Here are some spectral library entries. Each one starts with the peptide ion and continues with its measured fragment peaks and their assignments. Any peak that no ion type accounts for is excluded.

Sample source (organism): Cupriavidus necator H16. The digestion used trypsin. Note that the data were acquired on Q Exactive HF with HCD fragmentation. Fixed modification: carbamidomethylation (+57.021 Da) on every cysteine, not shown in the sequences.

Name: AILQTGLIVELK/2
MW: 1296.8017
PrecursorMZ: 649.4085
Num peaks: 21
101.0714 10 immonium Q
102.0554 8 immonium E
129.1024 22 y_1-H2O
130.0865 11 y_1-NH3
147.1128 25 y_1
157.1337 100 a_2
185.1286 88 b_2
242.1500 41 internal-LQ
260.1971 30 y_2
298.2127 17 b_3
371.2290 16 y_3-H2O
389.2397 21 y_3
488.3095 24 y_4
491.8005 15 y_9-H2O++
548.3428 8 y_10-H2O++
601.3942 15 y_5
771.4979 38 y_7
872.5458 81 y_8
983.5789 25 y_9-NH3
1000.6049 28 y_9
1113.6891 27 y_10
Confidence: 99%